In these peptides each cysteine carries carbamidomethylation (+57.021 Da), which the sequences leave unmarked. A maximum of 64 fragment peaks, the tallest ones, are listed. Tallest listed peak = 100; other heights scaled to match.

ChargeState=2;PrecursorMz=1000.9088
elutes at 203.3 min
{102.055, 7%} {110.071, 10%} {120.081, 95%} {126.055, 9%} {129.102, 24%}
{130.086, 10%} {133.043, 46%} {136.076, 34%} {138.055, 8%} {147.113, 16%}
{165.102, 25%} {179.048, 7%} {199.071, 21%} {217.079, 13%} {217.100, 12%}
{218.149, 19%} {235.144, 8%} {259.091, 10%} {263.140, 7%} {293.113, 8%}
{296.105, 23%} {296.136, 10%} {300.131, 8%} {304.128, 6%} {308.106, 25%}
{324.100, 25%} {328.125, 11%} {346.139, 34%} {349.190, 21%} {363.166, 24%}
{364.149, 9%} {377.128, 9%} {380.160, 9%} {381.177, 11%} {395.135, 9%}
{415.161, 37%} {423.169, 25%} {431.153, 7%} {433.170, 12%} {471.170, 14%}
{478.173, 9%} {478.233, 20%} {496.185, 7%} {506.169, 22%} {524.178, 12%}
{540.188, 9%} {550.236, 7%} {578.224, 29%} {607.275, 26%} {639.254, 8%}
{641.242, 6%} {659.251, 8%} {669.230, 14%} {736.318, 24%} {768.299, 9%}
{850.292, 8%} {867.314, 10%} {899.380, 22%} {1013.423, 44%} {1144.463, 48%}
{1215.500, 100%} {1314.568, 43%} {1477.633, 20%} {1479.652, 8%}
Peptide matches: {"ESFCYVAMNYEEEMAK": "secure, 99%"}
Formula: C86H125N19O30S3 | Mass error: +1.4 ppm | Explained intensity: 75% | From protein: Actin-related protein T3 (ACTRT3, Q9BYD9) | Observed mass: 1999.803 Da
Interpreted peaks:
a1 102.055
immonium F 120.081
y1-H2O 129.102
y1-NH3 130.086
immonium C(cam) 133.043
immonium Y 136.076
y1 147.113
b2-H2O 199.071
b2 217.079
y2 218.149
internal YV-CO 235.144
internal EE 259.091
internal YV 263.140
internal YE 293.113
internal CY-CO 296.105
internal FC 308.106
internal CY 324.100
b3-H2O 346.139
y3 349.190
b3 364.149
internal SFC-H2O 377.128
internal SFC 395.135
internal CYV 423.169
internal FCY 471.170
y4 478.233
a4 496.185
b4-H2O 506.169
b4 524.178
y5 607.275
b5-H2O 669.230
y6 736.318
b6-H2O 768.299
y7 899.380
y8 1013.423
y9 1144.463
y10 1215.500
y11 1314.568
y12 1477.633

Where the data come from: Taxon: Homo sapiens. Conditions of this sample: material: ejaculated spermatozoa. The enzyme used for digestion was trypsin. Acquired with HCD fragmentation.